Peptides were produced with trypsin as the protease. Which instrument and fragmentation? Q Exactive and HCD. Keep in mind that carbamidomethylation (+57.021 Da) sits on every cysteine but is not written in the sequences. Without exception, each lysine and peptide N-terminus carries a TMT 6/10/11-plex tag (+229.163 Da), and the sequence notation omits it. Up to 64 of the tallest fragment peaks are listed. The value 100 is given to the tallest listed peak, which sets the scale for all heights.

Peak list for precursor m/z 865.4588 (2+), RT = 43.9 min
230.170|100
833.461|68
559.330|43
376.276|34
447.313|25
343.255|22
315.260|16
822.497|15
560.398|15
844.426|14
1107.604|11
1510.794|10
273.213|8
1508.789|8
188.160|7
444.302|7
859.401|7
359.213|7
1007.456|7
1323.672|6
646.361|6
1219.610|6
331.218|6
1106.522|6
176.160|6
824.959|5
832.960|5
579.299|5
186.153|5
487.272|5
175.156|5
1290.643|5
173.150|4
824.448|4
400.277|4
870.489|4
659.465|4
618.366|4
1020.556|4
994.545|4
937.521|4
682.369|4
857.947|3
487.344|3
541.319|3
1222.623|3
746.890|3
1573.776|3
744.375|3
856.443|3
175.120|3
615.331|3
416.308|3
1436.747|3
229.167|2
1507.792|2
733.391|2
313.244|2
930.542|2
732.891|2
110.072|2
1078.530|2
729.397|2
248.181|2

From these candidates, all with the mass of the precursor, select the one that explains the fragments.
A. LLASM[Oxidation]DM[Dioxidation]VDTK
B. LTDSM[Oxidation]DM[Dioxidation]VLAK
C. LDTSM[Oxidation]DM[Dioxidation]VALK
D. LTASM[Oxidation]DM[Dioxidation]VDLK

Chosen: B (LTDSM[Oxidation]DM[Dioxidation]VLAK). Totals of matched b and y ions: 2 for A, 10 for B, 8 for C and 3 for D.

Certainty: fairly high
Peak annotations:
  376.276 y1
  447.313 y2
  560.398 y3
  659.465 y4
  822.497 y5
  937.521 y6
  343.255 b1
  444.302 b2
  559.330 b3
  646.361 b4
  1020.556 y7-CH4SO
  1222.623 y9-CH4SO
  1323.672 y10-CH4SO
  541.319 b3-H2O
  729.397 b5-CH4SO
  844.426 b6-CH4SO
  1007.456 b7-CH4SO
  1106.522 b8-CH4SO
  1219.610 b9-CH4SO
  1290.643 b10-CH4SO
  315.260 a1
  416.308 a2
  618.366 a4
  833.461 prec-CH4SO(2+)
  230.170 intact tag